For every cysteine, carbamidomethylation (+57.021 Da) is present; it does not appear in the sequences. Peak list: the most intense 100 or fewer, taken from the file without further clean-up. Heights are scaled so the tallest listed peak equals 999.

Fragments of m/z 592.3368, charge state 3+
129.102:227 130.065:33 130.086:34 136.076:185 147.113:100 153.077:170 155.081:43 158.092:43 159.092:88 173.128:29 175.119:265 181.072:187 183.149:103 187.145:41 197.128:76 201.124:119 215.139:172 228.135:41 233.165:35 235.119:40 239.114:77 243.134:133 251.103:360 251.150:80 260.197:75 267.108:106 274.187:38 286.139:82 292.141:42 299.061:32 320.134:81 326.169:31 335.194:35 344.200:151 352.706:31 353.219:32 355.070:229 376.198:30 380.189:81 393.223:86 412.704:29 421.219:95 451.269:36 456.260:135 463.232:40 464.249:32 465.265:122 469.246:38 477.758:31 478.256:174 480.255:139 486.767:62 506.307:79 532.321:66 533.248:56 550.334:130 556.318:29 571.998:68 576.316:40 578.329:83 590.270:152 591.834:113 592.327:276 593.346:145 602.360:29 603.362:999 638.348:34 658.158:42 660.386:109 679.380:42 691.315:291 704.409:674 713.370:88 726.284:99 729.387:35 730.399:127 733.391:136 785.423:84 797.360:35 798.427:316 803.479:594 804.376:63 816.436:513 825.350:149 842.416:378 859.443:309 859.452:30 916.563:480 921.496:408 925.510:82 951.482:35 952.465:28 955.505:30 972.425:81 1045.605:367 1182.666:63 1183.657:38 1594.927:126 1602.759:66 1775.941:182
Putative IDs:
#1 [Carbamyl]-HTVVLHELVTPIFAR - 0.55
Assignments:
153.077  a1
158.092  y1-NH3
173.128  internal TV-CO
175.119  y1
181.072  b1
201.124  internal TV
215.139  internal EL-CO
239.114  internal HE-CO
243.134  internal EL
251.150  internal LH
267.108  internal HE
352.706  y6²⁺
376.198  y3-NH3
393.223  y3
421.219  b7-H2O²⁺
477.758  b8-H2O²⁺
480.255  b4
486.767  b8²⁺
506.307  y4
603.362  y5
704.409  y6
730.399  b6
803.479  y7
859.443  b7
916.563  y8
1045.605  y9
1182.666  y10
1594.927  y14

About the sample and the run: Sample: Nematostella vectensis. The digestion used trypsin. MS used: Q Exactive. Fragment peaks have been charge-reduced to 1+ wherever their charge could be determined.